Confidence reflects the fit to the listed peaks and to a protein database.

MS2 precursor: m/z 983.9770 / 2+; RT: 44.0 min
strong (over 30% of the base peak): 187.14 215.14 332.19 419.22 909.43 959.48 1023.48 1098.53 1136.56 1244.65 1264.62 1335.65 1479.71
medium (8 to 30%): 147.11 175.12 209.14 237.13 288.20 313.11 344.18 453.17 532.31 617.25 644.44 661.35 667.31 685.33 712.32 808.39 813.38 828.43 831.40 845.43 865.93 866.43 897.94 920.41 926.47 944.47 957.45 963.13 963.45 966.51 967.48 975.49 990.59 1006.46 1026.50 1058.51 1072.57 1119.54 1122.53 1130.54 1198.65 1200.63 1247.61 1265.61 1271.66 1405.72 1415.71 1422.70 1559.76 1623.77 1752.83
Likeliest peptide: TIEGSGSAQINTM(ox)ELSGGAK
Confidence in the match: confident
Lower-ranked matches: none
PTMs: oxidation on M13; Molecular formula: C79H135N23O33S; Precursor error: +4.1 ppm; Explained intensity: 60%; Bonds covered: 15 of 19; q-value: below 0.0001; Precursor neutral mass: 1965.939 Da
Peak identities: 147.11 [y1], 187.14 [a2], 215.14 [b2], 332.19 [y4], 344.18 [b3], 419.22 [y5], 532.31 [y6], 661.35 [y7], 808.39 [y8], 813.38 [b9-H2O], 845.43 [y9-CH4SO], 909.43 [y9], 926.47 [b10-H2O], 944.47 [b10], 959.48 [y10-CH4SO], 1006.46 [y10-NH3], 1023.48 [y10], 1058.51 [b11], 1072.57 [y11-CH4SO], 1119.54 [y11-NH3], 1136.56 [y11], 1247.61 [y12-NH3], 1264.62 [y12], 1271.66 [y13-CH4SO], 1335.65 [y13], 1415.71 [y15-CH4SO], 1422.70 [y14], 1479.71 [y15], 1559.76 [y17-CH4SO], 1623.77 [y17], 1752.83 [y18]

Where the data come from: The origin of the sample is Nasonia vitripennis. Proteins were proteolysed with trypsin. Acquired on Q Exactive HF.